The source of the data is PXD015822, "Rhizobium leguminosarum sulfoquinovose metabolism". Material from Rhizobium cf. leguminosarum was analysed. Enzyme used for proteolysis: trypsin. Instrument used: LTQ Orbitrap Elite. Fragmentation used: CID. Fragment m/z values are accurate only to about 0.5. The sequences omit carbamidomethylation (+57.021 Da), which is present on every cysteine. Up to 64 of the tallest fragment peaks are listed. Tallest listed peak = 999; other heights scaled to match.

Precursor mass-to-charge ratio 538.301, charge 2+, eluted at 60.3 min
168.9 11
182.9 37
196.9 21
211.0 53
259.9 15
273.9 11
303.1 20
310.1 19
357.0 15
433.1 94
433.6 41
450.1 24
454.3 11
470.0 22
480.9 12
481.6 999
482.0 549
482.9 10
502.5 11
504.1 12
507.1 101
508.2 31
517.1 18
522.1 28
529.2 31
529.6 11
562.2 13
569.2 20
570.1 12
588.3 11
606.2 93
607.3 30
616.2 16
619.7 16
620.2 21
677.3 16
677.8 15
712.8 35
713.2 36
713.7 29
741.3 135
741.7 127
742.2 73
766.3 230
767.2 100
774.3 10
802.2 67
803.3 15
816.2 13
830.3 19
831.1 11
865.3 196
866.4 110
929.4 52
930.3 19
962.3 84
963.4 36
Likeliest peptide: LPVCVGFGVK [very high]
Modifications: only the fixed ones
Chemical formula: C50H82N12O12S
Theoretical neutral mass: 1074.5896 Da
Matched intensity: 63%
Cleavages seen: 7 of 9
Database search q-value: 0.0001
Observed mass: 1074.587 Da
Order not fixed by the main ion series: F7-V9
Assignments: y9++ at 481.6 | y7 at 766.3 | y8 at 865.3 | y8 isotope at 866.4 | y5 at 507.1 | y7 isotope at 767.2 | y4-NH3 or y8++ at 433.1 | y6 at 606.2 | y9 at 962.3 | a8 at 802.2 | b2 at 211.0 | b9 at 929.4 | a2 at 182.9 | y9 isotope at 963.4 | parent-H2O++ at 529.2 | y5 isotope at 508.2 | y6 isotope at 607.3 | y4 at 450.1 | b4 at 470.0 | b5 at 569.2 | b9 isotope at 930.3